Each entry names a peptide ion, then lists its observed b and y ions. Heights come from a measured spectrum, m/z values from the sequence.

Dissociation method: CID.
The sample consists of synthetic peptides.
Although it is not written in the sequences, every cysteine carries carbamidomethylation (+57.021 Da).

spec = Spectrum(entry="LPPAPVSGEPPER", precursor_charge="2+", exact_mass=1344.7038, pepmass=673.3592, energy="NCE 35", mz_values=[211.144, 304.162, 308.197, 379.234, 386.185, 401.214, 476.287, 484.246, 498.267, 519.764, 568.291, 575.355, 616.817, 627.310, 662.387, 684.331, 719.409, 771.363, 848.451, 870.432, 945.504, 967.484, 1038.521, 1042.557, 1135.574, 1171.599, 1232.627], intensity_values=[41, 3, 21, 161, 1, 4, 7, 154, 219, 19, 276, 32, 999, 17, 25, 40, 6, 65, 168, 21, 3, 494, 38, 2, 685, 12, 4], assignment=["b2", "y2", "b3", "b4", "y7(2+)", "y3", "b5", "y9(2+)", "y4", "y10(2+)", "y11(2+)", "b6", "y12(2+)", "y5", "b7", "y6", "b8", "y7", "b9", "y8", "b10", "y9", "y10", "b11", "y11", "b12", "y12"])

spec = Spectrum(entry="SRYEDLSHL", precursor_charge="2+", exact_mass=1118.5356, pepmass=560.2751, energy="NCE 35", mz_values=[235.142, 244.140, 269.161, 326.140, 356.193, 357.177, 382.682, 407.204, 426.198, 438.709, 469.277, 494.728, 516.759, 536.246, 584.304, 651.273, 713.346, 764.357, 851.389, 876.410, 988.448], intensity_values=[1, 18, 259, 2, 129, 16, 3, 8, 12, 16, 399, 999, 6, 161, 59, 792, 13, 280, 779, 63, 44], assignment=["y4(2+)", "b2", "y2", "b5(2+)", "y3", "y6(2+)", "b6(2+)", "b3", "b7(2+)", "y7(2+)", "y4", "b8(2+)", "y8(2+)", "b4", "y5", "b5", "y6", "b6", "b7", "y7", "b8"])

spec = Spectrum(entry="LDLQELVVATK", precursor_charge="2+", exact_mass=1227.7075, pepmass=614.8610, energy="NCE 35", mz_values=[229.118, 248.160, 259.171, 319.198, 342.202, 380.234, 418.266, 444.263, 470.261, 500.806, 517.334, 558.319, 599.304, 630.419, 712.388, 759.461, 811.456, 887.520, 910.524, 981.562, 1000.604, 1082.609, 1115.631], intensity_values=[178, 113, 12, 398, 178, 7, 655, 87, 223, 999, 446, 344, 258, 494, 189, 900, 366, 579, 389, 108, 363, 162, 99], assignment=["b2", "y2", "y5(2+)", "y3", "b3", "y7(2+)", "y4", "y8(2+)", "b4", "y9(2+)", "y5", "y10(2+)", "b5", "y6", "b6", "y7", "b7", "y8", "b8", "b9", "y9", "b10", "y10"])

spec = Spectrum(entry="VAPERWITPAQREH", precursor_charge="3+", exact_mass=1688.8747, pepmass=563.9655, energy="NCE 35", mz_values=[171.113, 221.114, 268.166, 277.158, 285.119, 285.143, 320.662, 369.188, 370.198, 419.712, 426.740, 441.220, 476.254, 477.264, 553.309, 569.279, 569.294, 625.338, 640.316, 647.344, 703.389, 711.865, 737.369, 739.389, 760.392, 767.910, 795.910, 838.417, 852.473, 951.501, 953.520, 1121.610, 1137.580], intensity_values=[28, 2, 2, 1, 13, 13, 6, 418, 34, 117, 56, 21, 38, 116, 9, 30, 30, 6, 42, 25, 12, 29, 390, 39, 999, 99, 91, 82, 54, 3, 124, 1, 1], assignment=["b2", "y3(2+)", "b3", "b5(2+)", "y2", "y4(2+)", "y5(2+)", "y6(2+)", "b6(2+)", "y7(2+)", "b7(2+)", "y3", "y8(2+)", "b8(2+)", "b5", "y4", "y9(2+)", "b11(2+)", "y5", "y10(2+)", "b12(2+)", "y11(2+)", "y6", "b6", "y12(2+)", "b13(2+)", "y13(2+)", "y7", "b7", "y8", "b8", "b10", "y9"])

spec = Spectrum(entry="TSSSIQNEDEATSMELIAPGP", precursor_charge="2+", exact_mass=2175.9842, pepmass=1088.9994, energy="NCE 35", mz_values=[341.182, 454.266, 476.235, 567.350, 604.294, 696.393, 718.337, 827.433, 847.379, 914.465, 962.406, 1015.513, 1162.486, 1215.593, 1263.534, 1330.620, 1459.662, 1481.606, 1573.705, 1610.649, 1701.764, 1723.733, 1836.817, 1907.854], intensity_values=[274, 21, 11, 18, 60, 77, 22, 73, 77, 40, 219, 103, 23, 97, 47, 44, 52, 11, 53, 27, 17, 20, 514, 999], assignment=["y4", "y5", "b5", "y6", "b6", "y7", "b7", "y8", "b8", "y9", "b9", "y10", "b11", "y12", "b12", "y13", "y14", "b14", "y15", "b15", "y16", "b16", "b17", "b18"])

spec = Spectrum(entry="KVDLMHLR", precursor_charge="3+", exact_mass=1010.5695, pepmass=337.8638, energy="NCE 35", mz_values=[144.605, 172.102, 175.119, 213.135, 228.171, 278.655, 288.203, 294.165, 335.197, 343.198, 362.694, 392.710, 419.236, 425.262, 442.245, 456.282, 556.302, 587.322, 669.386, 724.381, 784.413, 837.465], intensity_values=[3, 16, 232, 340, 13, 106, 492, 35, 37, 64, 58, 490, 40, 421, 999, 147, 75, 25, 25, 2, 3, 1], assignment=["y2(2+)", "b3(2+)", "y1", "y3(2+)", "b2", "y4(2+)", "y2", "b5(2+)", "y5(2+)", "b3", "b6(2+)", "y6(2+)", "b7(2+)", "y3", "y7(2+)", "b4", "y4", "b5", "y5", "b6", "y6", "b7"])

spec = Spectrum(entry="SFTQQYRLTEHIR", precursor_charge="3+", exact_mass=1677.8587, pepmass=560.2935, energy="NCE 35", mz_values=[175.119, 213.135, 235.108, 288.203, 328.180, 336.155, 384.722, 425.262, 456.222, 462.772, 512.764, 544.304, 554.305, 592.273, 608.333, 627.809, 655.352, 672.363, 696.339, 722.886, 752.881, 755.336, 768.436, 796.421, 911.437, 924.537, 1024.521, 1125.569, 1254.611], intensity_values=[29, 10, 89, 22, 17, 41, 10, 47, 56, 58, 37, 219, 467, 25, 146, 14, 49, 228, 32, 999, 22, 13, 33, 29, 3, 10, 2, 1, 3], assignment=["y1", "y3(2+)", "b2", "y2", "y5(2+)", "b3", "y6(2+)", "y3", "b7(2+)", "y7(2+)", "b8(2+)", "y8(2+)", "y4", "b5", "y9(2+)", "b10(2+)", "y5", "y10(2+)", "b11(2+)", "y11(2+)", "b12(2+)", "b6", "y6", "y12(2+)", "b7", "y7", "b8", "b9", "b10"])

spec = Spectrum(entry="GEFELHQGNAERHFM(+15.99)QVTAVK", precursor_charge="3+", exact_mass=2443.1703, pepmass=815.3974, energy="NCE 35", mz_values=[246.181, 259.171, 317.218, 323.200, 334.140, 357.166, 396.718, 418.266, 421.196, 449.706, 463.182, 470.252, 517.334, 538.781, 542.246, 576.266, 616.832, 645.393, 681.353, 684.818, 713.325, 716.872, 753.348, 773.893, 792.428, 802.404, 826.882, 841.384, 866.433, 898.405, 900.400, 934.963, 939.497, 964.429, 991.505, 1012.448, 1013.963, 1056.026, 1064.487, 1076.556, 1083.485, 1100.005, 1129.560, 1149.540, 1194.082, 1212.528, 1232.657, 1361.699, 1368.629, 1505.688, 1603.801, 1799.792], intensity_values=[16, 8, 32, 8, 47, 14, 8, 54, 15, 13, 79, 31, 27, 37, 30, 45, 142, 40, 20, 219, 305, 69, 991, 43, 127, 478, 68, 223, 533, 30, 56, 999, 29, 99, 285, 54, 216, 252, 135, 79, 17, 455, 109, 663, 23, 72, 12, 2, 37, 3, 1, 2], assignment=["y2", "y5(2+)", "y3", "y6(2+)", "b3", "b6(2+)", "y7(2+)", "y4", "b7(2+)", "b8(2+)", "b4", "y8(2+)", "y5", "y9(2+)", "b10(2+)", "b5", "y10(2+)", "y6", "y11(2+)", "b12(2+)", "b6", "y12(2+)", "b13(2+)", "y13(2+)", "y7", "y14(2+)", "b14(2+)", "b7", "y15(2+)", "b8", "b15(2+)", "y16(2+)", "y8", "b16(2+)", "y17(2+)", "b9", "b17(2+)", "y18(2+)", "b18(2+)", "y9", "b10", "b19(2+)", "y19(2+)", "b20(2+)", "y20(2+)", "b11", "y10", "y11", "b12", "b13", "y14", "b15"])

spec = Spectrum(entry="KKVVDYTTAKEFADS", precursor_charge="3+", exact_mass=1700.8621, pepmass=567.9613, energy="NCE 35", mz_values=[221.077, 228.171, 257.197, 285.684, 292.114, 356.266, 367.216, 384.182, 417.740, 434.706, 439.182, 455.334, 468.263, 485.230, 503.782, 570.361, 624.275, 632.351, 673.809, 696.320, 705.885, 723.343, 733.424, 741.404, 767.357, 787.391, 798.917, 834.472, 868.405, 935.520, 969.452, 1006.557, 1132.516, 1134.652, 1481.800], intensity_values=[61, 1, 3, 8, 10, 8, 15, 6, 108, 63, 13, 18, 105, 38, 104, 8, 5, 49, 3, 79, 125, 10, 69, 744, 91, 21, 999, 46, 102, 6, 10, 13, 4, 1, 1], assignment=["y2", "b4(2+)", "b2", "b5(2+)", "y3", "b3", "b6(2+)", "y7(2+)", "b7(2+)", "y8(2+)", "y4", "b4", "b8(2+)", "y9(2+)", "b9(2+)", "b5", "y11(2+)", "b11(2+)", "y12(2+)", "y6", "b12(2+)", "y13(2+)", "b6", "b13(2+)", "y7", "y14(2+)", "b14(2+)", "b7", "y8", "b8", "y9", "b9", "y10", "b10", "b13"])

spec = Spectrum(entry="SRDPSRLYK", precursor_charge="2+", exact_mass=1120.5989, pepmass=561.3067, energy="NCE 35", mz_values=[244.140, 272.130, 290.184, 310.176, 333.700, 350.180, 359.167, 382.227, 406.722, 423.260, 456.220, 488.254, 543.252, 579.361, 666.393, 699.353, 763.446, 812.437, 878.473, 975.501, 1034.574], intensity_values=[125, 5, 6, 25, 7, 59, 999, 12, 27, 67, 38, 158, 442, 30, 29, 53, 864, 4, 71, 58, 5], assignment=["b2", "b5(2+)", "y4(2+)", "y2", "y5(2+)", "b6(2+)", "b3", "y6(2+)", "b7(2+)", "y3", "b4", "b8(2+)", "b5", "y4", "y5", "b6", "y6", "b7", "y7", "b8", "y8"])

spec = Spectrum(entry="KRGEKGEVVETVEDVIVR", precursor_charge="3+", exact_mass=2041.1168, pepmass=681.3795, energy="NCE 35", mz_values=[274.187, 285.203, 300.185, 301.187, 328.696, 342.225, 387.271, 393.217, 415.243, 442.751, 471.267, 486.340, 492.285, 530.288, 556.807, 599.362, 601.367, 607.330, 629.356, 656.384, 656.865, 721.386, 730.409, 778.899, 785.426, 786.436, 828.434, 829.478, 850.957, 879.468, 884.495, 930.525, 934.510, 957.518, 983.563, 1059.568, 1112.606, 1158.636, 1213.654, 1257.705, 1386.747], intensity_values=[69, 33, 5, 44, 49, 31, 154, 73, 28, 472, 152, 259, 551, 91, 654, 289, 338, 223, 301, 594, 594, 232, 724, 539, 265, 260, 313, 413, 230, 332, 361, 441, 573, 999, 62, 303, 46, 156, 4, 4, 18], assignment=["y2", "b2", "b5(2+)", "y5(2+)", "b6(2+)", "b3", "y3", "b7(2+)", "y7(2+)", "b8(2+)", "b4", "y4", "b9(2+)", "y9(2+)", "b10(2+)", "b5", "y5", "b11(2+)", "y11(2+)", "b6", "b12(2+)", "b13(2+)", "y6", "b14(2+)", "b7", "y14(2+)", "b15(2+)", "y7", "y15(2+)", "y16(2+)", "b8", "y8", "b17(2+)", "y17(2+)", "b9", "y9", "b10", "y10", "b11", "y11", "y12"])

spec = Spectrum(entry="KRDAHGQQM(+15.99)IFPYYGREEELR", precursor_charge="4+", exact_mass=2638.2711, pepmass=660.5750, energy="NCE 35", mz_values=[200.619, 203.447, 209.126, 236.137, 265.140, 285.203, 288.203, 296.823, 304.667, 333.178, 338.169, 351.177, 356.838, 394.533, 397.207, 400.230, 405.532, 416.220, 417.246, 437.882, 443.556, 444.730, 461.236, 471.267, 475.907, 524.600, 526.262, 530.261, 534.754, 546.288, 573.612, 591.296, 603.623, 608.326, 616.298, 656.320, 664.830, 665.348, 675.331, 677.991, 713.356, 723.678, 729.854, 741.685, 784.699, 785.699, 786.396, 793.406, 794.888, 822.394, 831.432, 837.733, 859.914, 876.420, 888.453, 921.465, 923.943, 987.973, 1016.483, 1047.502, 1051.517, 1068.500, 1112.024, 1120.531, 1176.545, 1181.584, 1214.580, 1256.095, 1311.633, 1328.653], intensity_values=[5, 6, 29, 5, 12, 49, 698, 25, 92, 53, 21, 16, 24, 21, 192, 222, 55, 36, 78, 22, 47, 76, 279, 77, 50, 19, 104, 51, 223, 131, 59, 277, 108, 568, 102, 8, 36, 125, 73, 86, 18, 149, 984, 200, 999, 753, 914, 169, 142, 124, 46, 76, 484, 48, 17, 43, 332, 43, 150, 13, 4, 2, 7, 12, 12, 5, 2, 1, 5, 4], assignment=["b3(2+)", "b5(3+)", "y3(2+)", "b4(2+)", "b7(3+)", "b2", "y2", "y7(3+)", "b5(2+)", "b6(2+)", "y5(2+)", "y8(3+)", "b9(3+)", "b10(3+)", "b7(2+)", "b3", "y9(3+)", "y6(2+)", "y3", "y10(3+)", "b11(3+)", "y7(2+)", "b8(2+)", "b4", "b12(3+)", "y12(3+)", "y8(2+)", "b13(3+)", "b9(2+)", "y4", "y13(3+)", "b10(2+)", "b15(3+)", "b5", "y14(3+)", "y10(2+)", "b11(2+)", "b6", "y5", "y16(3+)", "b12(2+)", "y17(3+)", "y11(2+)", "b18(3+)", "b19(3+)", "y19(3+)", "y12(2+)", "b7", "b13(2+)", "b20(3+)", "y6", "y20(3+)", "y13(2+)", "b14(2+)", "y7", "b8", "y14(2+)", "y15(2+)", "y16(2+)", "b17(2+)", "y8", "b9", "b18(2+)", "y18(2+)", "b19(2+)", "b10", "y9", "y20(2+)", "y10", "b11"])